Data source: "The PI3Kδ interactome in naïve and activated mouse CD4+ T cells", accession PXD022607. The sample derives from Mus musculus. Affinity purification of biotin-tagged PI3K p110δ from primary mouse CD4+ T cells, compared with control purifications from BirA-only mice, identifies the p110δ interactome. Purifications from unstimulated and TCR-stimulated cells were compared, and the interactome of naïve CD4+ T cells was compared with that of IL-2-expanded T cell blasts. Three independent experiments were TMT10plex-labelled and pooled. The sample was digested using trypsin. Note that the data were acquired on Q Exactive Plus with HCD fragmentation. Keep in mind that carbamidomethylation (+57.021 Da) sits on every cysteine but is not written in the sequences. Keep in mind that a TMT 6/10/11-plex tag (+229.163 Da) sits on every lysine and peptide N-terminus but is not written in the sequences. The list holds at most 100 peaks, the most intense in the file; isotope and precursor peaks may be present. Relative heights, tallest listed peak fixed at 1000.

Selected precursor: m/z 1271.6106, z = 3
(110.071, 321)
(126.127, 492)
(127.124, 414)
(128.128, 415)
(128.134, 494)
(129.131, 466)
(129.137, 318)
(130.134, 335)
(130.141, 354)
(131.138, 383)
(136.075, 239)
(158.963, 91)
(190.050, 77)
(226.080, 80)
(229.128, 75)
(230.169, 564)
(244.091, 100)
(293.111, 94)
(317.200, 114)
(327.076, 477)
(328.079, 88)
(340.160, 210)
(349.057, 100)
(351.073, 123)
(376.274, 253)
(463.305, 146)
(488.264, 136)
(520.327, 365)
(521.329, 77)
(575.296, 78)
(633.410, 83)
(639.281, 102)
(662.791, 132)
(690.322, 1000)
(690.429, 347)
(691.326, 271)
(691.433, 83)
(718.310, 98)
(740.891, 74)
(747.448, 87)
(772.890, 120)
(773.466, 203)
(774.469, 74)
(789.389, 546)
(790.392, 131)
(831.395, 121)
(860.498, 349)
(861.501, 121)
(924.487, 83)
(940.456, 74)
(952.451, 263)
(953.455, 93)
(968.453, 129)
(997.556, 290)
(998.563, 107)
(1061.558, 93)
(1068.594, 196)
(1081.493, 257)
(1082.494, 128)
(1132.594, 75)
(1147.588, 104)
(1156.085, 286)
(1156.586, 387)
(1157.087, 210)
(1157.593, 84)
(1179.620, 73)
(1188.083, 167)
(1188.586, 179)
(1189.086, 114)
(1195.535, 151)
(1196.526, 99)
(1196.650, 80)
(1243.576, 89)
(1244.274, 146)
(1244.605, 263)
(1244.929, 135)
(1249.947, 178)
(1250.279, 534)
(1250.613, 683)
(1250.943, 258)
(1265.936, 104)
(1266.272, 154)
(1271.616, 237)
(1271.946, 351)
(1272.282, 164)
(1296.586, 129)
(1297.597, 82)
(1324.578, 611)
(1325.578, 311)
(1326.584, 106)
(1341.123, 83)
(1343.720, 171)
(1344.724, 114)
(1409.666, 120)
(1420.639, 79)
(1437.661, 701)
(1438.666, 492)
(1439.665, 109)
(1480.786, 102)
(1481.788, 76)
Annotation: 376.274 is y1 +K | 463.305 is y2 +S | 520.327 is y3 +G | 633.410 is y4 +L | 690.429 is y5 +G | 1061.558 is y8 +HSM[Oxidation] | 1132.594 is y9 +A | 772.890 is y12^2 +HFQ | 1188.083 is y20^2 | 317.200 is b1 +S | 488.264 is b3 +GN | 575.296 is b4 +S | 690.322 is b5 +D | 789.389 is b6 +V | 952.451 is b7 +Y | 1081.493 is b8 +E | 1195.535 is b9 +N | 1324.578 is b10 +E | 1437.661 is b11 +I | 773.466 is y6-CH4SO | 860.498 is y7-CH4SO | 997.556 is y8-CH4SO | 1068.594 is y9-CH4SO | 1196.650 is y10-CH4SO | 1343.720 is y11-CH4SO | 740.891 is y12-CH4SO^2 | 1156.085 is y20-CH4SO^2 | 1420.639 is b11-NH3 | 1296.586 is a10 | 1409.666 is a11 | 1249.947 is p-CH4SO^3 | 226.080 is int. EN-H2O | 244.091 is int. EN | 293.111 is int. YE | 340.160 is int. PGGQ | 110.071 is imm(H) | 136.075 is imm(Y) | 230.169 is cleaved tag | 126.127 is tag reporter | 127.124 is tag reporter | 128.128 is tag reporter | 128.134 is tag reporter | 129.131 is tag reporter | 129.137 is tag reporter | 130.134 is tag reporter | 130.141 is tag reporter | 131.138 is tag reporter | 521.329 is y3 13C | 691.326 is b5 13C | 691.433 is y5 13C | 774.469 is y6-CH4SO 13C | 790.392 is b6 13C | 861.501 is y7-CH4SO 13C | 953.455 is b7 13C | 998.563 is y8-CH4SO 13C | 1082.494 is b8 13C | 1156.586 is y20-CH4SO^2 13C | 1157.087 is y20-CH4SO^2 13C2 | 1157.593 is y20-CH4SO^2 13C3 | 1188.586 is y20^2 13C | 1189.086 is y20^2 13C2 | 1250.279 is p-CH4SO^3 13C | 1250.613 is p-CH4SO^3 13C2 | 1250.943 is p-CH4SO^3 13C3 | 1297.597 is a10 13C | 1325.578 is b10 13C | 1326.584 is b10 13C2 | 1344.724 is y11-CH4SO 13C | 1438.666 is b11 13C | 1439.665 is b11 13C2
Ranking:
- SGNSDVYENEIPGGQYTNLHFQAHSM[Oxidation]GLGSK as its M+1 isotope - medium
- SGNSDVYENEIPGGQYTN[Deamidated]LHFQAHSM[Oxidation]GLGSK - very low
Neutral mass: 3811.810 Da (M+1 peak)